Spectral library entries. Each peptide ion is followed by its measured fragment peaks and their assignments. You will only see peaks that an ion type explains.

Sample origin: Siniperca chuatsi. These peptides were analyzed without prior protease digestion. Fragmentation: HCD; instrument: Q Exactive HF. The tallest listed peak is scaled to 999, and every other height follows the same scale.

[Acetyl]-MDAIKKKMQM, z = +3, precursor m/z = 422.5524
104.053/982 imm(M)
146.063/999 a1
150.058/119 y1
159.077/183 internal-DA-CO
174.058/436 b1
187.071/195 internal-DA
188.072/40 internal-DA 13C
242.186/83 internal-IK
257.197/97 internal-KK
260.106/190 y2-H2O
261.089/71 a2
278.117/65 y2
289.085/32 b2
300.156/51 internal-DAI
388.240/35 internal-KKM
388.711/30 y6-NH3++
397.226/88 y6++
453.769/123 y7++
480.775/36 y8-NH3++
489.286/186 y8++
516.335/30 internal-KKKM
537.247/87 y4
537.795/61 y9-H2O++
538.286/182 y9-NH3++
546.799/644 y9++
648.317/40 y5-NH3
665.349/170 y5
711.385/64 b6-H2O
776.415/48 y6-NH3
793.442/225 y6
906.520/36 y7
Confidence in the match: high

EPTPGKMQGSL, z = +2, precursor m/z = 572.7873
101.071/206 imm(Q)
102.055/421 a1
104.053/193 imm(M)
132.102/843 y1
199.108/983 a2
201.123/360 y2-H2O
209.092/546 b2-H2O
219.134/456 y2
227.102/188 b2
258.144/174 y3-H2O
283.176/578 internal-PGK
310.140/266 b3-H2O
384.226/136 internal-TPGK
400.212/170 y8-H2O++
400.705/226 y8-NH3++
409.215/999 y8++
414.218/285 internal-PGKM
542.275/344 internal-PGKMQ
599.297/371 internal-PGKMQG
720.374/256 y7
723.350/136 b7-H2O
799.410/241 y8-H2O
817.424/881 y8
918.474/112 y9
Confidence in the match: high